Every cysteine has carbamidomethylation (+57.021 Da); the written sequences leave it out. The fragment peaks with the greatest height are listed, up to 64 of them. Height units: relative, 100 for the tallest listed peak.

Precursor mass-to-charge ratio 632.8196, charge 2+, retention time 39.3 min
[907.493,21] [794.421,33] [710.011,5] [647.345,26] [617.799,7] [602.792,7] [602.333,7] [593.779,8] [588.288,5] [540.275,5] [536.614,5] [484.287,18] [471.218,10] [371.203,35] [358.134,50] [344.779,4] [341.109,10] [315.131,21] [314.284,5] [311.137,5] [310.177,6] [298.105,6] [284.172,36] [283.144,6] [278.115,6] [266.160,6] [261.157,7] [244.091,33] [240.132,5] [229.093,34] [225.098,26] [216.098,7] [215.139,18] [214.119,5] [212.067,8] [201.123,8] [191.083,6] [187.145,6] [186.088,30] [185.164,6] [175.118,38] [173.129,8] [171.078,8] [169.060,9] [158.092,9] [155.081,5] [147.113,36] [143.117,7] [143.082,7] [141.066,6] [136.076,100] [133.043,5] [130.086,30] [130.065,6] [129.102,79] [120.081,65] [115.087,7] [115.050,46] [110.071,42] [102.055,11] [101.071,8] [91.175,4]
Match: (carb)-ANELFYLSHK
Reliability: high
Close rivals: none in contention
PTMs: carbamylation on the N-terminus
Intensity explained: 73%
Source protein: Cell division cycle protein 16 homolog (CDC16, Q13042)
Position in protein: 281-290
Species: Homo sapiens
Order not shown by the fragments: none
Peak labels: E immonium 102.055 | H immonium 110.071 | b1 115.050 | F immonium 120.081 | y1-H2O 129.102 | y1-NH3 130.086 | Y immonium 136.076 | y1 147.113 | internal LS-CO 173.129 | internal LS 201.123 | b2-NH3 212.067 | internal NE-CO 216.098 | internal SH 225.098 | b2 229.093 | internal NE 244.091 | internal LF 261.157 | y2-H2O 266.160 | internal FY-CO 283.144 | y2 284.172 | internal FY 311.137 | b3-NH3 341.109 | b3 358.134 | y3 371.203 | b4 471.218 | y4 484.287 | y5 647.345 | y6 794.421 | y7 907.493

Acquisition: Sample from Homo sapiens. The sample: material: lung tissue; clinical group: lung squamous cell carcinoma tumor; method: label-free LC-MS/MS, Q Exactive, basic reversed-phase fractionation; fraction: bRPLC fraction 09. Digestion of the proteins employed trypsin. Fragmentation method: HCD.